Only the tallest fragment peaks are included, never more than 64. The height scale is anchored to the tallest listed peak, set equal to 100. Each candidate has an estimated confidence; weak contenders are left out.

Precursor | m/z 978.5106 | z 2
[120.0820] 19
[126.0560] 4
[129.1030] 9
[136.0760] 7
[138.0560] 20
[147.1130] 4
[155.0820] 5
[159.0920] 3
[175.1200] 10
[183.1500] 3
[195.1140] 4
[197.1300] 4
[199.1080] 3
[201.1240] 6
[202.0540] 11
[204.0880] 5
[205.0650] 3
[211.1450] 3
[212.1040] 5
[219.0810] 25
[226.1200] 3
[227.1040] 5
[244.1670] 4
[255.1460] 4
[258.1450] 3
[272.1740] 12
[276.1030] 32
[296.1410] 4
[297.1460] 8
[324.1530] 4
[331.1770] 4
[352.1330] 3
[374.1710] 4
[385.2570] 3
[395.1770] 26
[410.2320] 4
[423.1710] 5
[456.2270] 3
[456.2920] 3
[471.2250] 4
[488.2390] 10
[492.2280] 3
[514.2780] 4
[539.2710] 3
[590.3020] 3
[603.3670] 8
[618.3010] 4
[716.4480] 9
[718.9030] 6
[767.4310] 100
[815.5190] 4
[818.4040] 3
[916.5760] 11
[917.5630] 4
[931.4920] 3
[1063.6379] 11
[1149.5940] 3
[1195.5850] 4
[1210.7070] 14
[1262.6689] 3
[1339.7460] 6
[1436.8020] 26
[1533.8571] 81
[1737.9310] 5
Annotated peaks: 120.0820 -> immonium F, 155.0820 -> b2-CH4SO, 175.1200 -> y1, 183.1500 -> int IP-CO, 195.1140 -> int PP, 199.1080 -> int PE-CO, 201.1240 -> int TV, 205.0650 -> int M(ox)G, 211.1450 -> int IP, 212.1040 -> b3-CH4SO, 219.0810 -> b2, 227.1040 -> int PE, 255.1460 -> y2-NH3, 272.1740 -> y2, 276.1030 -> b3, 352.1330 -> int M(ox)GF, 374.1710 -> int PEF, 385.2570 -> y3, 395.1770 -> a4, 423.1710 -> b4, 456.2270 -> b5-CH4SO, 456.2920 -> y4, 471.2250 -> int FPPE, 603.3670 -> y5, 716.4480 -> y6, 718.9030 -> y12++, 767.4310 -> y13++, 815.5190 -> y7, 916.5760 -> y8, 1063.6379 -> y9, 1210.7070 -> y10, 1339.7460 -> y11, 1436.8020 -> y12, 1533.8571 -> y13, 1737.9310 -> y15
Sequence: AM(ox)GFPPEFFTVLFAIPR
Reliability: almost certain
Mods: oxidation on M2; Molecular formula: C96H138N20O22S; Calculated monoisotopic mass: 1955.0015 Da; Error: +2.6 ppm; Matched intensity: 76%; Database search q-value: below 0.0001; Neutral mass: 1955.007 Da

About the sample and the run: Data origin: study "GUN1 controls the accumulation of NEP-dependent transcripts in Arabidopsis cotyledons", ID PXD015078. The specimen is from Arabidopsis thaliana. Recorded for this sample: strain: Col-0; genotype: wild type; material: seedlings (cotyledons); treatment: lincomycin; time: 6 days after sowing; extract: soluble protein fraction. Proteins were proteolysed with trypsin. Measured on Q Exactive.